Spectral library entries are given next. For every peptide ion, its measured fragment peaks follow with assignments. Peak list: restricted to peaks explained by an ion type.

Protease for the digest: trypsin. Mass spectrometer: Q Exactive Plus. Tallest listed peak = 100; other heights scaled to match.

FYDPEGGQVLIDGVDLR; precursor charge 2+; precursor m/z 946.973
m/z 120.080, Int. 50 imm F
m/z 136.076, Int. 31 imm Y
m/z 227.102, Int. 33 internal PE
m/z 283.144, Int. 55 a2
m/z 284.123, Int. 11 internal PEG
m/z 288.202, Int. 100 y2
m/z 311.138, Int. 12 b2
m/z 426.165, Int. 17 b3
m/z 559.322, Int. 51 y5
m/z 674.349, Int. 65 y6
m/z 734.397, Int. 56 y14 2+
m/z 787.432, Int. 43 y7
m/z 900.520, Int. 65 y8
m/z 999.582, Int. 20 y9
m/z 1184.675, Int. 16 y11
m/z 1241.667, Int. 37 y12
m/z 1467.775, Int. 16 y14
m/z 1468.772, Int. 18 y14 isotope
Match probability: 99%

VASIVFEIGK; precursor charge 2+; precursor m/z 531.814
m/z 120.080, Int. 57 imm F
m/z 129.101, Int. 10 y1-H2O
m/z 143.118, Int. 100 a2
m/z 171.113, Int. 72 b2
m/z 173.128, Int. 36 internal SI-CO
m/z 187.107, Int. 20 y2-NH3
m/z 201.124, Int. 17 internal SI
m/z 204.134, Int. 35 y2
m/z 240.135, Int. 21 b3-H2O
m/z 258.145, Int. 12 b3
m/z 317.219, Int. 54 y3
m/z 593.333, Int. 59 y5
m/z 692.404, Int. 76 y6
m/z 892.520, Int. 55 y8
m/z 963.555, Int. 22 y9
Match probability: 99%

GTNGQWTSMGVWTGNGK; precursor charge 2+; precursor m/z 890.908
m/z 159.077, Int. 13 b2
m/z 159.093, Int. 11 imm W
m/z 204.135, Int. 21 y2
m/z 330.138, Int. 17 b4
m/z 375.198, Int. 83 y4
m/z 441.174, Int. 13 b5-NH3
m/z 459.217, Int. 13 y5-NH3
m/z 476.247, Int. 90 y5
m/z 644.288, Int. 14 b6
m/z 662.326, Int. 100 y6
m/z 818.414, Int. 83 y8
m/z 949.460, Int. 43 y9
m/z 1036.485, Int. 77 y10
m/z 1137.535, Int. 80 y11
m/z 1323.612, Int. 54 y12
Match probability: 99%

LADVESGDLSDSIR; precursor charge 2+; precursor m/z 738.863
m/z 157.133, Int. 34 a2
m/z 185.128, Int. 39 b2
m/z 187.107, Int. 41 internal DV-CO
m/z 215.103, Int. 13 internal DV
m/z 300.155, Int. 100 b3
m/z 344.145, Int. 12 internal DVE
m/z 375.237, Int. 31 y3
m/z 415.182, Int. 9 internal ADVE
m/z 577.298, Int. 10 y5
m/z 690.382, Int. 45 y6
m/z 862.425, Int. 57 y8
m/z 949.462, Int. 92 y9
m/z 1078.498, Int. 79 y10
m/z 1177.574, Int. 15 y11
m/z 1292.594, Int. 16 y12
Match probability: 99%